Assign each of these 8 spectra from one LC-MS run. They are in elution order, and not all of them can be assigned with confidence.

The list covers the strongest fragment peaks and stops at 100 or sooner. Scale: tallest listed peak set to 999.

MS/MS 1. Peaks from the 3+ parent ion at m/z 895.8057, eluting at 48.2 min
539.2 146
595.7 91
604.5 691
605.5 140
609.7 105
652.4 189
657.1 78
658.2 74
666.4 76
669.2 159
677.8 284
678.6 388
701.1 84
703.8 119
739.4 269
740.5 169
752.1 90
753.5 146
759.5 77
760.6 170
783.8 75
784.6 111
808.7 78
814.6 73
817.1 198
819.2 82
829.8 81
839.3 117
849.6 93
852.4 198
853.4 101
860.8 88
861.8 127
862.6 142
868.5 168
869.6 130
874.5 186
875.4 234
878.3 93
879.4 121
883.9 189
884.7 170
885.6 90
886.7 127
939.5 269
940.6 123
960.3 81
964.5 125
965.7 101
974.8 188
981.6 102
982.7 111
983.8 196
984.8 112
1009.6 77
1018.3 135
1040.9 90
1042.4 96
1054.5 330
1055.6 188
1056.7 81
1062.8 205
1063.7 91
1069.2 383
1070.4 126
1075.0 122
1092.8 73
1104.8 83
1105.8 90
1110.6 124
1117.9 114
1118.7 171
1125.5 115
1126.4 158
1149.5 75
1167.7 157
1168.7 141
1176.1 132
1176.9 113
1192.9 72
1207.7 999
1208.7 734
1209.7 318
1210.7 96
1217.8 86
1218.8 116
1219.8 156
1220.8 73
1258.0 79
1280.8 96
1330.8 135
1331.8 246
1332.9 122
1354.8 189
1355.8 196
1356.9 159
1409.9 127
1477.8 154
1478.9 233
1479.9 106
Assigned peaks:
- 753.5: y6+
- 868.5: y7+ +D
- 981.6: y8+ +I
- 1110.6: y9+ +E
- 1207.7: y10+ +P
- 604.5: y10++
- 1354.8: y11+ +F
- 1040.9: y17++
- 1069.2: y18++ +G
- 1258.0: y21++ +YTL
- 1218.8: b11+
- 1331.8: b12+ +I
- 666.4: b12++
- 1478.9: b13+ +F
- 1219.8: b21++
- 1092.8: y9-H2O+
- 1208.7: y10+ iso1
- 1332.9: b12+ iso1
- 1355.8: y11+ iso1
- 1479.9: b13+ iso1
Likeliest peptide: GNYTLGIKEQ(+0.98)LIFPEIDYDKVTK - very likely

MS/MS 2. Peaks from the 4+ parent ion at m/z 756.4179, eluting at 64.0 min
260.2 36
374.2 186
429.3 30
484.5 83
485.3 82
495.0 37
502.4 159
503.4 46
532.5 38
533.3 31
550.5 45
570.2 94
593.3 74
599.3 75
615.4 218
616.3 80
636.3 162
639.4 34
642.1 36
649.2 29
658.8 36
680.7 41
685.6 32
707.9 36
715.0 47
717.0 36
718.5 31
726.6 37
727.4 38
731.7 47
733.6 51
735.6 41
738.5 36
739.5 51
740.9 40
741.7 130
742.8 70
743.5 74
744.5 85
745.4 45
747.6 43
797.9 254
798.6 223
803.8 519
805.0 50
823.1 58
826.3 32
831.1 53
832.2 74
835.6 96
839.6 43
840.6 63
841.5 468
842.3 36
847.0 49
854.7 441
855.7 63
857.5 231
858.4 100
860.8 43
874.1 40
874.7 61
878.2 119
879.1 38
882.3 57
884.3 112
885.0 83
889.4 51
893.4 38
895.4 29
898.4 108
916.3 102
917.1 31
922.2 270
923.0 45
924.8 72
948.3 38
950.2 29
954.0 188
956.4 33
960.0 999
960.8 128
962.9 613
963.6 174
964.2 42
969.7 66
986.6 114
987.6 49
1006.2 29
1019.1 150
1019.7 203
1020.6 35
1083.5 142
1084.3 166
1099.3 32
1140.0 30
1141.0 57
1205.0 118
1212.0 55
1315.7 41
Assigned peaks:
- 260.2: y2+ +LK
- 374.2: y3+ +N
- 502.4: y4+ +Q
- 615.4: y5+ +L
- 743.5: y6+ +Q
- 857.5: y7+ +N
- 986.6: y8+ +Q(+0.98)
- 1315.7: y11+ +SEI
- 835.6: y14++ +QII
- 839.6: b9+
- 484.5: b10++ +K
- 741.7: b15++
- 854.7: b17++ +II
- 570.2: b17+++
- 898.4: b18++ +S
- 962.9: b19++ +E
- 1019.1: b20++ +I
- 1205.0: b23++ +Q(+0.98)NQ
- 803.8: b23+++
- 841.5: b24+++ +L
- 960.0: b27+++ +QNL
- 1083.5: b21++ or y19-H2O++
- 503.4: y4+ iso1
- 616.3: y5+ iso1
- 858.4: y7+ iso1
- 987.6: y8+ iso1
Likeliest peptide: LAGGKLVLSKEGAEQIISEIQ(+0.98)NQLQNLK - toss-up; alternatively LAGGKLVLSKEGAEQIISEIQNQ(+0.98)LQNLK - long shot; alternatively LAGGKLVLSKEGAEQIISEIQNQLQ(+0.98)NLK - long shot; alternatively LAGGKLVLSKEGAEQIISEIQN(+0.98)QLQNLK - long shot

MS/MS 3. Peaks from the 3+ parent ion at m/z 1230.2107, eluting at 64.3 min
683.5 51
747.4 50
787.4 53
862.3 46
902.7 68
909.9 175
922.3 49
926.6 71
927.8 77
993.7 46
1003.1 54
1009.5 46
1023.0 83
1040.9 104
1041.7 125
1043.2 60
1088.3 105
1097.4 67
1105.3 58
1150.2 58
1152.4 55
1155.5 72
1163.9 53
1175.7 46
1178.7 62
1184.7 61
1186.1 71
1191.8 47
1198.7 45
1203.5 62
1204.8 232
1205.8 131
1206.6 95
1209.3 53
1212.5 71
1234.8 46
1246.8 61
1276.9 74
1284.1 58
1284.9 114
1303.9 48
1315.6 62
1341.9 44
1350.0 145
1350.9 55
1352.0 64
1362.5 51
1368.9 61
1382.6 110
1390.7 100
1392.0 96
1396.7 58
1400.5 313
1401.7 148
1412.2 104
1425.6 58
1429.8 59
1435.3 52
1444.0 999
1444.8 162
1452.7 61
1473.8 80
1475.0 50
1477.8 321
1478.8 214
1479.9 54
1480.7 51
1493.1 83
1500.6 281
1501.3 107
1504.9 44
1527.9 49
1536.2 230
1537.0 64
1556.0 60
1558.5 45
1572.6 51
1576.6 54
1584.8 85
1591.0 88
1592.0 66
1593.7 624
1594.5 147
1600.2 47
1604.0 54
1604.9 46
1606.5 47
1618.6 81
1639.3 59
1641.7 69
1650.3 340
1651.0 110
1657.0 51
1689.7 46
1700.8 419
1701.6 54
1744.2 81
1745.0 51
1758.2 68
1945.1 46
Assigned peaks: none
Likeliest peptide: no reliable match

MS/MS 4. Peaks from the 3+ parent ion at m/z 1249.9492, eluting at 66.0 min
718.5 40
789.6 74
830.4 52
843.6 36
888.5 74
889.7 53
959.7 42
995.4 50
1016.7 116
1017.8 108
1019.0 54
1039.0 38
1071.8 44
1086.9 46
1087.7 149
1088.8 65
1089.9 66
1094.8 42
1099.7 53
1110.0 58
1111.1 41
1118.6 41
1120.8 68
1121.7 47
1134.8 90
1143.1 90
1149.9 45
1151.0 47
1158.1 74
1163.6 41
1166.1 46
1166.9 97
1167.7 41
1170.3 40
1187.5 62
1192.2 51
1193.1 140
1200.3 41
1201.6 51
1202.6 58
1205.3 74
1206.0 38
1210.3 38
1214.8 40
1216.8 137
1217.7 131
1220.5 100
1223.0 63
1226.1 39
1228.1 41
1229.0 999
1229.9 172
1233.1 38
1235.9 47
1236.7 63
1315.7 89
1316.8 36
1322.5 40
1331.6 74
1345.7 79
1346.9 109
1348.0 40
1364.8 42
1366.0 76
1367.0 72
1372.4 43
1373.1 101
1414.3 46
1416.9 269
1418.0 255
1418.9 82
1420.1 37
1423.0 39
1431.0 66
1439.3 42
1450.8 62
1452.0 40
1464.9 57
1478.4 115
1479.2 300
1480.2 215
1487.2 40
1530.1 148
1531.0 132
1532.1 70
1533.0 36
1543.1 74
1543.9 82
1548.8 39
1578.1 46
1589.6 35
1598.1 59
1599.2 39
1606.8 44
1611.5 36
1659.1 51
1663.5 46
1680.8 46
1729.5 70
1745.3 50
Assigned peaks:
- 718.5: y6+
- 789.6: y7+ +A
- 959.7: y9+ +AV
- 1016.7: y10+ +G
- 1087.7: y11+ +A
- 1216.8: y12+ +E
- 1345.7: y13+ +E
- 1416.9: y14+ +A
- 1315.7: y25++
- 1372.4: y26++ +I
- 1479.2: y29++ +GGV
- 1543.1: y30++ +K
- 1118.6: b11+
- 1166.9: b22++
- 1143.1: y22++ or b34-H2O+++
- 1088.8: y11+ iso1
- 1217.7: y12+ iso1
- 1418.0: y14+ iso1
Likeliest peptide: GMAEM(+15.99)QKGGVIMDVINAEQ(+0.98)AKIAEEAGAVAVMALER - toss-up; alternatively GMAEM(+15.99)QKGGVIMDVIN(+0.98)AEQAKIAEEAGAVAVMALER - long shot; alternatively GM(+15.99)AEMQKGGVIMDVINAEQ(+0.98)AKIAEEAGAVAVMALER - long shot

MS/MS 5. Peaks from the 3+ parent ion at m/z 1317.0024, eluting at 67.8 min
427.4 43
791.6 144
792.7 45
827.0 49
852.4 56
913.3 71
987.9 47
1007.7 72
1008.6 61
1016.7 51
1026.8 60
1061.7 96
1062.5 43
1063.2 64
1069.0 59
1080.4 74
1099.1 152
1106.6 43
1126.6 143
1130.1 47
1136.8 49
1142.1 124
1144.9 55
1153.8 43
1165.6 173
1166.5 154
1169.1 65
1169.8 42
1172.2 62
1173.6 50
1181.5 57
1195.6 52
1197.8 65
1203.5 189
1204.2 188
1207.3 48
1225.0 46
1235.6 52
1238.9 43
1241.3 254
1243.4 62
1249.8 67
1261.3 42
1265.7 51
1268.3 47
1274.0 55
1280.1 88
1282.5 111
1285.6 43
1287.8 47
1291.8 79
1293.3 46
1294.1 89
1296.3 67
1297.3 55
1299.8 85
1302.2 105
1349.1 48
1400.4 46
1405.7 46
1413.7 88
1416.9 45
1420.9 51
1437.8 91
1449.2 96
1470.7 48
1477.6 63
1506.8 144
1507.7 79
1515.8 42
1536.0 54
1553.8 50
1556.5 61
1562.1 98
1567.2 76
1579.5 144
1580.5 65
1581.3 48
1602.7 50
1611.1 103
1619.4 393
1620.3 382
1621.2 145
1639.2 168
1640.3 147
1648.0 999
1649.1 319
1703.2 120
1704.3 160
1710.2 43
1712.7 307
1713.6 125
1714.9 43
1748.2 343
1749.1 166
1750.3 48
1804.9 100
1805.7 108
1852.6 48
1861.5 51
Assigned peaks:
- 1007.7: y9+
- 1126.6: y21++
- 1249.8: y23++ +FV
- 1293.3: y24++ +S
- 1449.2: y27++ +ALQ
- 1619.4: y30++ +PEN
- 1648.0: y31++ +G
- 1099.1: y31+++
- 1712.7: y32++ +E
- 1142.1: y32+++
- 1748.2: y33++ +A
- 1165.6: y33+++
- 1804.9: y34++ +L
- 1203.5: y34+++
- 1063.2: b20++
- 791.6: y7+ or b8-H2O+
- 1241.3: b24++ or y35+++
- 1562.1: y29-H2O++ or y29-NH3++
Likeliest peptide: VEILAEGPENALQSFVEAVKN(+0.98)GSPFSKVTDISVTESR - likely

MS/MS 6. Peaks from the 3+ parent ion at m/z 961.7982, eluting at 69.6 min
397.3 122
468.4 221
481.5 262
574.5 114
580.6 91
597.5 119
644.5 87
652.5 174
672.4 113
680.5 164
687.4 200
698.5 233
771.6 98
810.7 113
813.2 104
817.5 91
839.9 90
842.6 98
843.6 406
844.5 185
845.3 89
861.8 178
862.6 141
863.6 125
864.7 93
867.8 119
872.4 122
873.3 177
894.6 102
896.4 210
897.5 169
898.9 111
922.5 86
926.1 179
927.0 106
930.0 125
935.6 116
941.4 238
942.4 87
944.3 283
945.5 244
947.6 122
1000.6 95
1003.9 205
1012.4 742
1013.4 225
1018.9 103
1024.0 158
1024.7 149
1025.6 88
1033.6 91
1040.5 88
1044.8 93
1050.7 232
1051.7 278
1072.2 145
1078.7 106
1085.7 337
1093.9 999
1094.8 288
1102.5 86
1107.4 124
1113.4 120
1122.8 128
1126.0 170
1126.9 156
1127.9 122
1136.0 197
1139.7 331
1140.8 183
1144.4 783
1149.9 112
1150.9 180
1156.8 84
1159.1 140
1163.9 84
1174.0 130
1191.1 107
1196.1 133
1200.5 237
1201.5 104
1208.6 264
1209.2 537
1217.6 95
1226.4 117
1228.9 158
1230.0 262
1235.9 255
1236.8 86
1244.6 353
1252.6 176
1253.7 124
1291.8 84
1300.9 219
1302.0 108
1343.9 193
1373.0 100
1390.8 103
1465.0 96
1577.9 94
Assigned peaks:
- 652.5: y5+
- 896.4: y7+ +DE
- 1024.7: y8+ +Q
- 1139.7: y9+ +D
- 1252.6: y10+ +L
- 1012.4: y17++
- 1093.9: y18++ +Y
- 1144.4: y19++ +T
- 1300.9: y22++ +LAE
- 397.3: b4+
- 468.4: b5+ +A
- 597.5: b6+ +E
- 698.5: b7+ +T
- 1291.8: b12+
- 1390.8: b13+ +V
- 873.3: b16++ +IQL
- 1174.0: b21++
- 680.5: b7-H2O+
- 843.6: b8-H2O+
- 844.5: b8-H2O+ iso1
- 1025.6: y8+ iso1
- 1140.8: y9+ iso1
- 1253.7: y10+ iso1
Likeliest peptide: (+26.02)-SGILAETYPSVFVIQLDQDENSFER - very likely

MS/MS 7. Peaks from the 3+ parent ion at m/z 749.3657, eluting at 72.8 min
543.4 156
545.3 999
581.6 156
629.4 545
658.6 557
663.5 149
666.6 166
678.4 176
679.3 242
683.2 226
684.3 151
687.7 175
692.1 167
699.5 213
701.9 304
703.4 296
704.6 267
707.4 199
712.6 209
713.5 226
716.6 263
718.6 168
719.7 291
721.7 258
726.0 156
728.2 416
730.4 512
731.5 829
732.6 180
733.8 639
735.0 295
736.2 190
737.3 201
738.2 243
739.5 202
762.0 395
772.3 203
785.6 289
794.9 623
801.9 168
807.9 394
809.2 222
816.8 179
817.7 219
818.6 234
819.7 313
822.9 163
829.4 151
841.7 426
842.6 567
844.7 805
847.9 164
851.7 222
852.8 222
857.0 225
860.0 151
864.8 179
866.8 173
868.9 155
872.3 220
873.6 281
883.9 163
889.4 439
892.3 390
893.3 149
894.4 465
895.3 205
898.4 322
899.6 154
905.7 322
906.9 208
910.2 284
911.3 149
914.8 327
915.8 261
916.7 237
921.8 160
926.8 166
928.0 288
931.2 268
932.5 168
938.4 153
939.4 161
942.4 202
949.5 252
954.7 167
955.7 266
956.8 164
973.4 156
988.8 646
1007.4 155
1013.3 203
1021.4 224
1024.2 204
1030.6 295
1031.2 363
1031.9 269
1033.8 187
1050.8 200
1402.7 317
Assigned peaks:
- 545.3: y5+
- 658.6: y6+ +I
- 844.7: y8+ +VS
- 1030.6: y10+ +N(+0.98)A
- 581.6: y11++ +M
- 629.4: b6+
- 543.4: b10++
- 666.6: b12++ +MN(+0.98)
- 1402.7: b13+ +A
- 701.9: b13++
- 794.9: b15++ +VS
- 851.7: b16++ +I
- 949.5: b18++ +PV
- 1050.8: b20++ +MA
- 842.6: b16-H2O++
Likeliest peptide: MADPTIVEEVMN(+0.98)AVSIPVMAK - very likely

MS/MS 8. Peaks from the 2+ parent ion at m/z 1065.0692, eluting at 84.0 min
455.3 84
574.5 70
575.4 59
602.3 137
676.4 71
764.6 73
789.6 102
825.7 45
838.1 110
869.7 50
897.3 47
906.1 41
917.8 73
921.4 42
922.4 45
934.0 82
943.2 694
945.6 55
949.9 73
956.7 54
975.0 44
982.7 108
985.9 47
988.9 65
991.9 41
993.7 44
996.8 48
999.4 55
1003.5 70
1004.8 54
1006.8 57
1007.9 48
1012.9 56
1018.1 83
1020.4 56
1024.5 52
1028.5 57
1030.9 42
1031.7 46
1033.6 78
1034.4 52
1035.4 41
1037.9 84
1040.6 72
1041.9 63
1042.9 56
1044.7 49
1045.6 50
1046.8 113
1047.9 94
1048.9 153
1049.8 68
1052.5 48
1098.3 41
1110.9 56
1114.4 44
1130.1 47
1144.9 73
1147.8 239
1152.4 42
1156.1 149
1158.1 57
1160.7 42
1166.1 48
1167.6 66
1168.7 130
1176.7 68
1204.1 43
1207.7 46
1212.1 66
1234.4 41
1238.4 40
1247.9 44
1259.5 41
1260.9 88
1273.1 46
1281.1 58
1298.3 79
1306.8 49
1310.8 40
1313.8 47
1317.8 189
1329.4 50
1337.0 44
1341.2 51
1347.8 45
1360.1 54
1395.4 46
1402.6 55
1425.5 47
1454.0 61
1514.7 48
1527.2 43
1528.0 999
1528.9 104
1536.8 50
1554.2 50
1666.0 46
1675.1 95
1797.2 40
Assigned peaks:
- 676.4: y6+
- 789.6: y7+ +L
- 917.8: y8+ +Q
- 1048.9: y9+ +M
- 1147.8: y10+ +V
- 1260.9: y11+ +I
- 1317.8: y12+ +G
- 1528.0: y14+ +PI
- 1675.1: y15+ +F
- 838.1: y15++
- 943.2: y17++ +PL
- 455.3: b4+
- 602.3: b5+ +F
- 869.7: b8+ +PIG
- 982.7: b9+ +I
- 1454.0: b13+
- 1797.2: b16+ +TEL
- 1031.7: y9-NH3+
- 1666.0: b15-H2O+
- 1049.8: y9+ iso1
- 1528.9: y14+ iso1
Likeliest peptide: (+26.02)-SMPLFPIGIVMQLTELSAR - very likely

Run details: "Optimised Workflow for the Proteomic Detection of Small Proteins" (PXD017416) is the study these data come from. Origin (species): Bacillus subtilis subsp. subtilis str. 168. Sample details: strain: 168 trp+; material: cells (intracellular proteins); extract: Arg-C digest; method: LTQ Orbitrap Elite, CID. These are CID spectra. Expect fragment mass errors of up to 0.5 m/z.